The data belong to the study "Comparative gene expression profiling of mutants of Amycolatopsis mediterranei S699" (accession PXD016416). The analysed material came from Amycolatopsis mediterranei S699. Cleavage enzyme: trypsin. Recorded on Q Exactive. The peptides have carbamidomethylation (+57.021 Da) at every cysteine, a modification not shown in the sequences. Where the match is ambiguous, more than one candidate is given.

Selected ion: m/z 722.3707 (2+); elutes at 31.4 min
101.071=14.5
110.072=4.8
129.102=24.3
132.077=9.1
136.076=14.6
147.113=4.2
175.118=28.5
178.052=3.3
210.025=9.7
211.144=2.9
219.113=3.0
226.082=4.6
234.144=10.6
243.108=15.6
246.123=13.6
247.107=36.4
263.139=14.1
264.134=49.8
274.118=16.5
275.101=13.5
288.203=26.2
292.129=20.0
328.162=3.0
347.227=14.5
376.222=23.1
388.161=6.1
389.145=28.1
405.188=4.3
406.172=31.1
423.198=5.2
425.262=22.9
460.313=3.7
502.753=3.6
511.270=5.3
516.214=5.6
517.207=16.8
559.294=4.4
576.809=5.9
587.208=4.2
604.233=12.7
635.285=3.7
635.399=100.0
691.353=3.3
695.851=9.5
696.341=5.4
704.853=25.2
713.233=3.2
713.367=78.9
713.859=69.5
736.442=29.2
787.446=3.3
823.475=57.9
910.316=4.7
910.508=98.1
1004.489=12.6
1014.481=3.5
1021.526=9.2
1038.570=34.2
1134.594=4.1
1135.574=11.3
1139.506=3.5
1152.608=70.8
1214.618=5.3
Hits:
1) QYNQSSTPLHLR, probability 0.99
Elemental formula: C62H98N20O20 | Theoretical neutral mass: 1442.7266 Da | Error: +0.2 ppm | Cleavages seen: 9 of 11 | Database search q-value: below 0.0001 | Protein: Methyltransferase (RAM_02040, A0A9R0NQR2) | Taxon: Amycolatopsis mediterranei | Measured neutral mass: 1442.727 Da | Stretches of unproven order: Q1-Y2, P8-L9
Labelled peaks: {"101.071": "a1", "110.072": "imm(H)", "136.076": "imm(Y)", "175.118": "y1", "211.144": "int PL", "243.108": "int NQ", "264.134": "a2", "274.118": "b2-18", "275.101": "b2-17", "288.203": "y2", "292.129": "b2", "388.161": "b3-18", "389.145": "b3-17", "406.172": "b3", "425.262": "y3", "511.270": "y9-17^2", "516.214": "b4-18", "517.207": "b4-17", "576.809": "y10^2", "604.233": "b5-17", "635.399": "y5", "713.367": "precursor-18^2", "713.859": "precursor-17^2", "736.442": "y6", "823.475": "y7", "910.508": "y8", "1038.570": "y9", "1134.594": "y10-18", "1135.574": "y10-17", "1139.506": "b10-17", "1152.608": "y10"}